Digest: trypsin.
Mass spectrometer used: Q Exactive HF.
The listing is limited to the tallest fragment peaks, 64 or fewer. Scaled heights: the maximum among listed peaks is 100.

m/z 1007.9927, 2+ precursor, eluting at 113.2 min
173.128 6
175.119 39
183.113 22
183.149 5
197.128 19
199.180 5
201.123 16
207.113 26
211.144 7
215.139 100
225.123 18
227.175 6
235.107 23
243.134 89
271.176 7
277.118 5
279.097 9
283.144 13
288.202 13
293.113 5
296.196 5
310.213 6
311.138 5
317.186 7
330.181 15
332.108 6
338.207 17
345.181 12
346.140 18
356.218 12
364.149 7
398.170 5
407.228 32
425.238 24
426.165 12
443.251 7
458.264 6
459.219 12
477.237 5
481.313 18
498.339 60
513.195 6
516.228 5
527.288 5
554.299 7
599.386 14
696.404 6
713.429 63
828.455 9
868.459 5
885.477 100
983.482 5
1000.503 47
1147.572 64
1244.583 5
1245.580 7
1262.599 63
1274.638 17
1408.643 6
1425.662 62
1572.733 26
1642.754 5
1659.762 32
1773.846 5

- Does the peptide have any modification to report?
  Nope.

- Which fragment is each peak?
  {"y1": 175.119, "y2": 288.202, "y4": 498.339, "y5": 599.386, "y6": 713.429, "y7": 828.455, "y8": 885.477, "y9": 1000.503, "y10": 1147.572, "y11": 1262.599, "y12": 1425.662, "y13": 1572.733, "y14": 1659.762, "b2": 243.134, "b3": 356.218, "b4": 443.251, "y2-NH3": 271.176, "y4-NH3": 481.313, "y6-NH3": 696.404, "y8-NH3": 868.459, "y9-NH3": 983.482, "y11-H2O": 1244.583, "y11-NH3": 1245.580, "y12-NH3": 1408.643, "b2-H2O": 225.123, "b3-H2O": 338.207, "b4-H2O": 425.238, "a2": 215.139, "internal LS-CO": 173.128, "internal LS-H2O": 183.113, "internal PI-CO": 183.149, "internal LL-CO": 199.180, "internal LS": 201.123, "internal SF-CO": 207.113, "internal PI": 211.144, "internal LL": 227.175, "internal SF": 235.107, "internal YD": 279.097, "internal FY-CO": 283.144, "internal FY": 311.138, "internal SFY": 398.170, "internal FYD": 426.165, "internal SFYD": 513.195}

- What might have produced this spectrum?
  ELLSFYDFDGDNTPIIR (99%)